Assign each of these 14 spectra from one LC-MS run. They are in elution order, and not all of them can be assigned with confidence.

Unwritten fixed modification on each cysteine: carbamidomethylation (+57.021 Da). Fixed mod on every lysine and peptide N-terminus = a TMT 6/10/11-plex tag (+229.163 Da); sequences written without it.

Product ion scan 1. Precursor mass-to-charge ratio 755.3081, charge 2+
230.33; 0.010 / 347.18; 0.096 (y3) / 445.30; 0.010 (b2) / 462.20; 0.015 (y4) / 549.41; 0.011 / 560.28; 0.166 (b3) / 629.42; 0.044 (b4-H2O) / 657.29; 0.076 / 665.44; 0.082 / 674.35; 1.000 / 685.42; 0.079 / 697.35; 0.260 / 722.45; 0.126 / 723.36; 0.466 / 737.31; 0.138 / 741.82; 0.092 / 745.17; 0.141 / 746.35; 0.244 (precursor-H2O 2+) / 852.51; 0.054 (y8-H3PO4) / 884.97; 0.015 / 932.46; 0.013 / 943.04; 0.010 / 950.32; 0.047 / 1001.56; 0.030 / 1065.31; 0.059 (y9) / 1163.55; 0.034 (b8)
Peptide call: SQDSM[Oxidation]S[Phospho]SDTAR, 45%; or SQDS[Phospho]M[Oxidation]SSDTAR, 45%
Localization is not certain.

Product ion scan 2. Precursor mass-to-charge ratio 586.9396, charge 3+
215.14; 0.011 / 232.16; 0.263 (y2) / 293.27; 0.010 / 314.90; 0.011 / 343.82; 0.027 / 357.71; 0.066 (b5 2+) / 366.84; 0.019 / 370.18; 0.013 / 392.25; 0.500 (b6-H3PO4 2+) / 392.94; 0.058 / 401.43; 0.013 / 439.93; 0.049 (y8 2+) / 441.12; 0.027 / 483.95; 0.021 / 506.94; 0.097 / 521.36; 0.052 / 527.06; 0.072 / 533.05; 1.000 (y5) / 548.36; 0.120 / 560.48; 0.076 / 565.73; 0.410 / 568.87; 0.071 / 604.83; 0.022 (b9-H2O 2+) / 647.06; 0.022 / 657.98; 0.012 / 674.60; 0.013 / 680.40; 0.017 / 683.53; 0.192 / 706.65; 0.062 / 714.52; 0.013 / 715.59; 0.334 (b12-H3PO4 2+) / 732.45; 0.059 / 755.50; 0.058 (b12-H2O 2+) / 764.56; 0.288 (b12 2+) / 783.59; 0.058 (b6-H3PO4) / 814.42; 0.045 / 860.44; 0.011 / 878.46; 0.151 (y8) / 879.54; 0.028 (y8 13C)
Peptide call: RAGAES[Phospho]PTM[Oxidation]SVDGR, 99%

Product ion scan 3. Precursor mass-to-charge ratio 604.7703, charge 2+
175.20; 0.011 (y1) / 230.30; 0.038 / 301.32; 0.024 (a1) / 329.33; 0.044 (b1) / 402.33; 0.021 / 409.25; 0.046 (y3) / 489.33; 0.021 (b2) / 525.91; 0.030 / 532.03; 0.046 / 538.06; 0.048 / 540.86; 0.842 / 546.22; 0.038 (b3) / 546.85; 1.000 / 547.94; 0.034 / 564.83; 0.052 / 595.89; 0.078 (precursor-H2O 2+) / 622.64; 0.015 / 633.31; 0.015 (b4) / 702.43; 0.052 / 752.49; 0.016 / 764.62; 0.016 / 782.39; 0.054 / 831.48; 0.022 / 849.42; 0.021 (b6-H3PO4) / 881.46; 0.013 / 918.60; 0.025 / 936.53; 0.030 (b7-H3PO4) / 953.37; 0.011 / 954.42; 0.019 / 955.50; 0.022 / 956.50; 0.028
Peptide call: VCGSS[Phospho]FSR, 85%

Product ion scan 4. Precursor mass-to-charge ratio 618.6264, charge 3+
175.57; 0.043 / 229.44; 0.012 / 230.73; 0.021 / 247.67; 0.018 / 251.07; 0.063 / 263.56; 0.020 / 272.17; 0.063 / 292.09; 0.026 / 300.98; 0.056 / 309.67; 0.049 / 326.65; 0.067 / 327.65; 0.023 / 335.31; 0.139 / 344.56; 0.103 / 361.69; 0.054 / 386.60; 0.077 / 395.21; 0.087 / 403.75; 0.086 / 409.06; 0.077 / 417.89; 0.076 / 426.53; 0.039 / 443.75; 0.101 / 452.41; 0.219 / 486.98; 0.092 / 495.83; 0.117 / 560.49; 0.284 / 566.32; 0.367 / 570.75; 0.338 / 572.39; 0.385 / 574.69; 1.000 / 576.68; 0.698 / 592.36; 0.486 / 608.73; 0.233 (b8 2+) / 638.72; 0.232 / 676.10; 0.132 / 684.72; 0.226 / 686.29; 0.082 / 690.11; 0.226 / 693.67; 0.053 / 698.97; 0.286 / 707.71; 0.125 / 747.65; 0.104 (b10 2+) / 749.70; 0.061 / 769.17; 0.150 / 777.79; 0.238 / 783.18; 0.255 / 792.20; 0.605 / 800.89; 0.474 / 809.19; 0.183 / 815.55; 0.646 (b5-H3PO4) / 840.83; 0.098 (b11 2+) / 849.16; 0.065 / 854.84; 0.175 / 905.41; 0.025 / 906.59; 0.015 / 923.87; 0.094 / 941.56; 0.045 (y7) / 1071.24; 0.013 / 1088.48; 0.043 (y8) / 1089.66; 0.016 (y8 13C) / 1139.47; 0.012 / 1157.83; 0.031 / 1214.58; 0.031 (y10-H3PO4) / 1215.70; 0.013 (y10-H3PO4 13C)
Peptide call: RRGS[Phospho]FSSENYWR, 70%; or RRGSFS[Phospho]SENYWR, 15%; or RRGSFSS[Phospho]ENYWR, 10%
Localization is not certain.

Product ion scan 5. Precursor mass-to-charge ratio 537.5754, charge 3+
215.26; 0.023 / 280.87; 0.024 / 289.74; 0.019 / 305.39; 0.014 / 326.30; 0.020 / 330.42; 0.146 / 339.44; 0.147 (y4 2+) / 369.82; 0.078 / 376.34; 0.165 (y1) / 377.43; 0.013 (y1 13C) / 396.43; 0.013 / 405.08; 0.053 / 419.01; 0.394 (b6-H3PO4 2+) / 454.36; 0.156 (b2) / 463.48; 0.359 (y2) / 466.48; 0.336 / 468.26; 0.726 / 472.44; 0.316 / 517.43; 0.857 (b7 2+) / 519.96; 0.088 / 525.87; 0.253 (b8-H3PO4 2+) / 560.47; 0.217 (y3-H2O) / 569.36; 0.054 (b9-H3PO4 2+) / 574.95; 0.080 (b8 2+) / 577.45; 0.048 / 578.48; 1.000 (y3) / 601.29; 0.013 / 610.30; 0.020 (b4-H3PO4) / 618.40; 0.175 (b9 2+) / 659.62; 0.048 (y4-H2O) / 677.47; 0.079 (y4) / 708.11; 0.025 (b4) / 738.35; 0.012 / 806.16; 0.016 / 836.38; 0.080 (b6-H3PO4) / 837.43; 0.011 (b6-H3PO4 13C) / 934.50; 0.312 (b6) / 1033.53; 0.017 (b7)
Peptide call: S[Phospho]GSS[Phospho]PEVDSK, 60%; or SGS[Phospho]S[Phospho]PEVDSK, 20%; or S[Phospho]GS[Phospho]SPEVDSK, 20%
Localization is not certain.

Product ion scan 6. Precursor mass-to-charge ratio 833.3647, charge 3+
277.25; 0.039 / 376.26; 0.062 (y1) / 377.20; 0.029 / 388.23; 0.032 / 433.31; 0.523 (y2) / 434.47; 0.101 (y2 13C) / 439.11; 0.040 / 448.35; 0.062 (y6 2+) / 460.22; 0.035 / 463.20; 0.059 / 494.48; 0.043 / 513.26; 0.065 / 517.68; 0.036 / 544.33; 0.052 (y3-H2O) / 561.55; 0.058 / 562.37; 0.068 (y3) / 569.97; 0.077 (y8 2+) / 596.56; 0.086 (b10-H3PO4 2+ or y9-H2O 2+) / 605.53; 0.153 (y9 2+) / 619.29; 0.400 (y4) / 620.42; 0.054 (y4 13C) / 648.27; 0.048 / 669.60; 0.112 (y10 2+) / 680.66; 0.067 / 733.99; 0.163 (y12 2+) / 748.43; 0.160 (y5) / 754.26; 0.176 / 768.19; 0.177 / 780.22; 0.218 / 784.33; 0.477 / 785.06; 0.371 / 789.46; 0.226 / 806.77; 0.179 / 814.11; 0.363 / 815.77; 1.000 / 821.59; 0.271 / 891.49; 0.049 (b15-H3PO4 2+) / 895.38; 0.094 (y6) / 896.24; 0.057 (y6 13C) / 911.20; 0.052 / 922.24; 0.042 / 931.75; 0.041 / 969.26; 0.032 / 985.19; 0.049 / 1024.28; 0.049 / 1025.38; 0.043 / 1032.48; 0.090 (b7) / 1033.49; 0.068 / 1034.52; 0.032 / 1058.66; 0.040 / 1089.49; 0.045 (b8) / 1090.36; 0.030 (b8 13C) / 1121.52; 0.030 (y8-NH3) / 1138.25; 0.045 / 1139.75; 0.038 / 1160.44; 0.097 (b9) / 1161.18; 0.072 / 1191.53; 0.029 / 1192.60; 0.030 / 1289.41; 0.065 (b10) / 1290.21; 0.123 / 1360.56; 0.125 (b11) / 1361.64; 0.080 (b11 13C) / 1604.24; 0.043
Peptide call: TYGQS[Phospho]ADGAEANEM[Oxidation]EGEGK, 80%; or TY[Phospho]GQSADGAEANEM[Oxidation]EGEGK, 15%
Localization is not certain.

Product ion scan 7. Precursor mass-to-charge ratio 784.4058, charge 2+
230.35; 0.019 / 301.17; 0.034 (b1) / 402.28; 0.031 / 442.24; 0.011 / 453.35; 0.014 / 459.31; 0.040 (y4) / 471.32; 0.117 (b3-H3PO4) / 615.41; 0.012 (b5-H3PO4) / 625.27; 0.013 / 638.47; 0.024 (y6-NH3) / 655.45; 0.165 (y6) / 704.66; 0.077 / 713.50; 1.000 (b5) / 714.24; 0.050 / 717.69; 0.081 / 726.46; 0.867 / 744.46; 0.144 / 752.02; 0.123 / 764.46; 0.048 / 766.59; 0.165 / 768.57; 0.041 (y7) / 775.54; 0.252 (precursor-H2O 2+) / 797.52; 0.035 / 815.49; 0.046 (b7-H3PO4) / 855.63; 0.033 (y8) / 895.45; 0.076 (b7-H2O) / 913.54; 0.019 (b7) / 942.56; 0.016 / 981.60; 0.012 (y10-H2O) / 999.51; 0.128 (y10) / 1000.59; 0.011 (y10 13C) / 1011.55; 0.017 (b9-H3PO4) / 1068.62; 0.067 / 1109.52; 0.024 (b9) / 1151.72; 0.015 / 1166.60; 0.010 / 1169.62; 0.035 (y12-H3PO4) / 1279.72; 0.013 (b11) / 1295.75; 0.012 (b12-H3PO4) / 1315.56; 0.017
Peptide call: ATS[Phospho]GSSLPVGINR, 60%; or ATSGS[Phospho]SLPVGINR, 20%; or AT[Phospho]SGSSLPVGINR, 15%
Localization is not certain.

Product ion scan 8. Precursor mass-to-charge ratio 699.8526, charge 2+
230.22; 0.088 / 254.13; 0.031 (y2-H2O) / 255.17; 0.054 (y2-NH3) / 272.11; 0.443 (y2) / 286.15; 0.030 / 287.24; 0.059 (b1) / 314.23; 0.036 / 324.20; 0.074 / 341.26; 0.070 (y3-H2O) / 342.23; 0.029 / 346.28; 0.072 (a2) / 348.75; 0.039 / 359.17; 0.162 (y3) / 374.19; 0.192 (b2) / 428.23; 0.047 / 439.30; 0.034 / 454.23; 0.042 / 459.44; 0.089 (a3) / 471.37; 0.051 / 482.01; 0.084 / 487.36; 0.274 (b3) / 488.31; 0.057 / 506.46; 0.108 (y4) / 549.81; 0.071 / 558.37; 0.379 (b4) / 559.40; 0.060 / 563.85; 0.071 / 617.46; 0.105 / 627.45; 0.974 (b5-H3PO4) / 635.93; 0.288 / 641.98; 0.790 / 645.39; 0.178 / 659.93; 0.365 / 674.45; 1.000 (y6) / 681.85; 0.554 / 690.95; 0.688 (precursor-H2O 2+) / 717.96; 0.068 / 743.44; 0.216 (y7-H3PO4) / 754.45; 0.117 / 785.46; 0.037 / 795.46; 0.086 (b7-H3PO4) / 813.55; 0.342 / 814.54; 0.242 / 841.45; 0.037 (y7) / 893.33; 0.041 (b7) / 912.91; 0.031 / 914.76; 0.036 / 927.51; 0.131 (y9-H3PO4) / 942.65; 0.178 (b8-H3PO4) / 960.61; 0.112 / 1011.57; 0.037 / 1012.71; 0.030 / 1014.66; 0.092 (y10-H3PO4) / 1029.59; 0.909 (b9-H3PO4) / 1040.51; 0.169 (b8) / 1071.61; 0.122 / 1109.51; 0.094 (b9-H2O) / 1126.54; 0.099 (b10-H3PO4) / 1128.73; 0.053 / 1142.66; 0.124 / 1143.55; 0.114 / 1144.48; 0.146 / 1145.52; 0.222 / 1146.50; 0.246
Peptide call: GSLAS[Phospho]PAFSPR, 95%; or GSLASPAFS[Phospho]PR, 5%
Localization is not certain.

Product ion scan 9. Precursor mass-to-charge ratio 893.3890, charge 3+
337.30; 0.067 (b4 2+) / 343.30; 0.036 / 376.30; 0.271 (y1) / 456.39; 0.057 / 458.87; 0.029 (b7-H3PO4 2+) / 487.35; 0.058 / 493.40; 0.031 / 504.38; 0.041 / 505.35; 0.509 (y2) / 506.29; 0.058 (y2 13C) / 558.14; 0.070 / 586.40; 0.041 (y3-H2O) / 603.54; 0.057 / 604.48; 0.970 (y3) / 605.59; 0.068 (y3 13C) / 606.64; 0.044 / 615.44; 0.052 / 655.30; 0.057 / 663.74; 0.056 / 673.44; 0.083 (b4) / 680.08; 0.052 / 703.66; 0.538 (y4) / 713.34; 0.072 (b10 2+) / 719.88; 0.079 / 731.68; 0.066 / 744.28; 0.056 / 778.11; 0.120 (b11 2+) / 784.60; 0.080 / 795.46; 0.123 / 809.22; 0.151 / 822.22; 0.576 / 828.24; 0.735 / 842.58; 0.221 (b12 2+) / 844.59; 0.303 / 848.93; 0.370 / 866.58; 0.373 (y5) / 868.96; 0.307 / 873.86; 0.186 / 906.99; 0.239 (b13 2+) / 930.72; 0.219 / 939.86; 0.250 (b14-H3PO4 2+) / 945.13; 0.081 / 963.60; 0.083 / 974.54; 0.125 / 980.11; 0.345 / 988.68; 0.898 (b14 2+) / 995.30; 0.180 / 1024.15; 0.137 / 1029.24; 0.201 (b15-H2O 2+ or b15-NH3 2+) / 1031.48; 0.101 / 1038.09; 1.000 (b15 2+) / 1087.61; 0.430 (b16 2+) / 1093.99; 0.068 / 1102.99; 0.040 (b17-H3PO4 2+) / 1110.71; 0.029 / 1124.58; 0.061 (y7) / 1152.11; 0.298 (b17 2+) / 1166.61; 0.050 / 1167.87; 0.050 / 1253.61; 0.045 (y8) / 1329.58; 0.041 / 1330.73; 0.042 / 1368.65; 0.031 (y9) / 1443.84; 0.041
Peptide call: RTADSS[Phospho]SS[Phospho]EDEEEYVVEK, 25%; or RTADS[Phospho]SSS[Phospho]EDEEEYVVEK, 20%; or RTADSSS[Phospho]S[Phospho]EDEEEYVVEK, 20%; or RTADS[Phospho]S[Phospho]SSEDEEEYVVEK, 10%
Localization is not certain.

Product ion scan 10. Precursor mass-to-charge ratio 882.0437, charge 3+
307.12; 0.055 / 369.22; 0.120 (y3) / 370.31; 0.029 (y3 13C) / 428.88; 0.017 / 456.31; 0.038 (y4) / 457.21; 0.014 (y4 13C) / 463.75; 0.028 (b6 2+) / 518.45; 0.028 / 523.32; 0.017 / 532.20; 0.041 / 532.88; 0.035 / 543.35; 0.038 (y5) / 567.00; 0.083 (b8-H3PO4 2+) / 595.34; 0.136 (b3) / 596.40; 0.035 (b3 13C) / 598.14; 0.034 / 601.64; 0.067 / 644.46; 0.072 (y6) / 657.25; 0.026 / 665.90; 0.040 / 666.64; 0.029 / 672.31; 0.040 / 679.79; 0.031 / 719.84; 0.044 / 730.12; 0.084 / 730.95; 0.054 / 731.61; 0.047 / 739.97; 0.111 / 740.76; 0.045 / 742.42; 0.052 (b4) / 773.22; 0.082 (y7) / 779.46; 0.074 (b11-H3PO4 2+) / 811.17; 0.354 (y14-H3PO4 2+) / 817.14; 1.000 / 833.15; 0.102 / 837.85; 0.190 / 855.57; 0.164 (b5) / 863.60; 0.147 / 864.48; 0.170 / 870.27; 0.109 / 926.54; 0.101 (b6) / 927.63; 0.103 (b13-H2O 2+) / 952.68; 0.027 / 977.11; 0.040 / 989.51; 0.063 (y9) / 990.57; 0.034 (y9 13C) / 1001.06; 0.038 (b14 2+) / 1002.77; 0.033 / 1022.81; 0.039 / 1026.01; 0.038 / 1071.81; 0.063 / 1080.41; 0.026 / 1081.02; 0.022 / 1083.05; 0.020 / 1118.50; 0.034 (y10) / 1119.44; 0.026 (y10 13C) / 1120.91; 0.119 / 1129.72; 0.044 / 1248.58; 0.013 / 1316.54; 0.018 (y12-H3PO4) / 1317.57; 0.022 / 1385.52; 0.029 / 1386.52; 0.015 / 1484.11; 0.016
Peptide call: LHDFLAHS[Phospho]S[Phospho]EESEETSSPPR, 98%

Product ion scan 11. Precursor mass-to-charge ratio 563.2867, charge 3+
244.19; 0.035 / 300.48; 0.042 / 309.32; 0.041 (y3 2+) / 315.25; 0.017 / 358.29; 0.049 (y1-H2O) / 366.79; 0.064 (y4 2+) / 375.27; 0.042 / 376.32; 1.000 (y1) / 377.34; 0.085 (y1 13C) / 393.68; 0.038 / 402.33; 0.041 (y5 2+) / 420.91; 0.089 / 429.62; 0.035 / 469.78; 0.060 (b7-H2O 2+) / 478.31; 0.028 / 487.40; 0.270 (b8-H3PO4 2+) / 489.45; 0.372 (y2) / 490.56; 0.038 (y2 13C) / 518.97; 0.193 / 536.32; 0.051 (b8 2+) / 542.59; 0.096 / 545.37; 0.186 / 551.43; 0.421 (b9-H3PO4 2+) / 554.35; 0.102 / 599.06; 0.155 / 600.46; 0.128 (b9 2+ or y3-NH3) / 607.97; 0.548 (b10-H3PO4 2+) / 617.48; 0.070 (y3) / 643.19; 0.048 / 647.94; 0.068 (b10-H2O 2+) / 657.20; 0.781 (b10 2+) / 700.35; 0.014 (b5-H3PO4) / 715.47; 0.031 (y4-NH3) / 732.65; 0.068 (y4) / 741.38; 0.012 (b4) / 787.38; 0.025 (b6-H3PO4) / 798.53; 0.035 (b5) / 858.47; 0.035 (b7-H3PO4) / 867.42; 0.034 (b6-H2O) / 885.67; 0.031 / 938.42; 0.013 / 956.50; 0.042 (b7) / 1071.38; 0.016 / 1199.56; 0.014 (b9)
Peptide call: SAS[Phospho]WGSADQLK, 75%; or S[Phospho]ASWGSADQLK, 25%
Localization is not certain.

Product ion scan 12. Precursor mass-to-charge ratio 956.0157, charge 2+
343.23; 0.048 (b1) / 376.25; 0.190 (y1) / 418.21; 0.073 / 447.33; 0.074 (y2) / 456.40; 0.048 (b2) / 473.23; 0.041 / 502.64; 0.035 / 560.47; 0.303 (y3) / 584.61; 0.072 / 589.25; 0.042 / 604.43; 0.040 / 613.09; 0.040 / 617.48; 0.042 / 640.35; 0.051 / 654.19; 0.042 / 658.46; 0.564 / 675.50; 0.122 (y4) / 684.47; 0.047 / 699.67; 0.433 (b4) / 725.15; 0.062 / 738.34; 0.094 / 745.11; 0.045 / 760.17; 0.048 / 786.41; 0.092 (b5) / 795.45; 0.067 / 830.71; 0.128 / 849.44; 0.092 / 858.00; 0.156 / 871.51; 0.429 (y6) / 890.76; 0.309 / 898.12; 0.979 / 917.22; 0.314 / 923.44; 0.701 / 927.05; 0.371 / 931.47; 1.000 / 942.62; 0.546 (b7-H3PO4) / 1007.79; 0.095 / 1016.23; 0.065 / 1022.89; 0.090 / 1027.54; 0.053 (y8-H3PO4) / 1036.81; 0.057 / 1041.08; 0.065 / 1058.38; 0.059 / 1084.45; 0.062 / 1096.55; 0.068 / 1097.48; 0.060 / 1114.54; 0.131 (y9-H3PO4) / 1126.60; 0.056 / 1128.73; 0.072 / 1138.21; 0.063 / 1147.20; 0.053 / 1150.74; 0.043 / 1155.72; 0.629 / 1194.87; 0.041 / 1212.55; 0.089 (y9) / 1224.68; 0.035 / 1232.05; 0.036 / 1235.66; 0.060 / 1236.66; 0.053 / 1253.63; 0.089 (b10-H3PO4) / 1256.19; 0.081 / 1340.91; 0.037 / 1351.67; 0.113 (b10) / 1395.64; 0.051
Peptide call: LLQDSSS[Phospho]PVDLAK, 65%; or LLQDSS[Phospho]SPVDLAK, 30%
Localization is not certain.

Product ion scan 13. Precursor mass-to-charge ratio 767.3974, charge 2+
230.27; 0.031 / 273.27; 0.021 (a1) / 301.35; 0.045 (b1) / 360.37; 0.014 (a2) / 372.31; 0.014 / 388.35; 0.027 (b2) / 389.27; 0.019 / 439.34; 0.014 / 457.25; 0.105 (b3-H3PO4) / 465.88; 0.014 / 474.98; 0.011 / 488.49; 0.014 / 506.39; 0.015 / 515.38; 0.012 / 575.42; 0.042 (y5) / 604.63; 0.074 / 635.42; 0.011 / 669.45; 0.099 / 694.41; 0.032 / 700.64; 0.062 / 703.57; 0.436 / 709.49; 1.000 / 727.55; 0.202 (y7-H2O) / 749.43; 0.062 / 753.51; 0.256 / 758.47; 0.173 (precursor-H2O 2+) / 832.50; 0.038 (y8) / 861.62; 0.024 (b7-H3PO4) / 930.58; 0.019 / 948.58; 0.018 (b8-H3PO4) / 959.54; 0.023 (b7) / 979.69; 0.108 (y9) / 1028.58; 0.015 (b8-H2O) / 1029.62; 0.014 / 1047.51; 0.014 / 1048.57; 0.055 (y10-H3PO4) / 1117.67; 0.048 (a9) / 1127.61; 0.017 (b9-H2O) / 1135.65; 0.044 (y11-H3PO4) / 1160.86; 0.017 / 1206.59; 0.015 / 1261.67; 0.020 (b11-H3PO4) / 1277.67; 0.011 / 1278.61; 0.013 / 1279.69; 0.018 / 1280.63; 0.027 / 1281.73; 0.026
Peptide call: ASS[Phospho]FSGISVLTR, 95%

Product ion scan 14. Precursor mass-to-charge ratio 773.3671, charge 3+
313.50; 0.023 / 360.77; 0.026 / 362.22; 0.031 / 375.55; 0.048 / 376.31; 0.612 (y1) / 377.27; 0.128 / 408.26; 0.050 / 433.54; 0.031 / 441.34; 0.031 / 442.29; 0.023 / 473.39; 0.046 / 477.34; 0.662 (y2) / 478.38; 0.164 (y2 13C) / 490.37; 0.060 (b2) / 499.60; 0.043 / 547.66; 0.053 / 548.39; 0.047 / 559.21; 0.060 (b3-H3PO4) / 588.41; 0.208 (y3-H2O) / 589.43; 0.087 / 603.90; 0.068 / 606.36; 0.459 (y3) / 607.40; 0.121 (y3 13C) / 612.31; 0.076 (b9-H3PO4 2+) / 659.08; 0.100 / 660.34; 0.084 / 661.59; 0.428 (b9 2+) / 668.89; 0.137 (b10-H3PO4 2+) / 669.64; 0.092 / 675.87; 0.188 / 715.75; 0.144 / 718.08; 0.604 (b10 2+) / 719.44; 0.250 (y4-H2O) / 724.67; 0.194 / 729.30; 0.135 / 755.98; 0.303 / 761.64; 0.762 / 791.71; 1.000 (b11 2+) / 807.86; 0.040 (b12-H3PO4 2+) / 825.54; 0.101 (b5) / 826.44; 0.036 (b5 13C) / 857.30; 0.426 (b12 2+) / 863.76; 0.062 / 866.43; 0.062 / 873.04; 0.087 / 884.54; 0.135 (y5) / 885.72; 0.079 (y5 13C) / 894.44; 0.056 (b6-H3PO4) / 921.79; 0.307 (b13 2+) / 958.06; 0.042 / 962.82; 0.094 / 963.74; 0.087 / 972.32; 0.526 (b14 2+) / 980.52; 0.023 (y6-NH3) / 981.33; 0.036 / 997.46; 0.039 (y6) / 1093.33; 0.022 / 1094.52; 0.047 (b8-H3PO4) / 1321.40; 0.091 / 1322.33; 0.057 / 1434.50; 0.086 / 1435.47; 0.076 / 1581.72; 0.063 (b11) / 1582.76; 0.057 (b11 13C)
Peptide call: M[Oxidation]LS[Phospho]PAS[Phospho]SLELFMETK, 55%; or M[Oxidation]LS[Phospho]PASS[Phospho]LELFMETK, 45%
Localization is not certain.

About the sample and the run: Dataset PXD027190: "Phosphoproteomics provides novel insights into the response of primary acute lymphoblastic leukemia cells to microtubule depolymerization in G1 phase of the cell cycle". The sample was obtained from Homo sapiens. RIPA lysis, FASP trypsin/LysC digestion, TMT10-plex labelling, TiO2 and Fe-NTA phosphopeptide enrichment, basic pH RP fractionation into 18 super-fractions, nanoLC C18, Orbitrap Fusion Lumos SPS-MS3. Protein cleavage by trypsin. Acquired on Orbitrap Fusion Lumos. Fragments were measured at unit resolution, so match them within 0.5 m/z.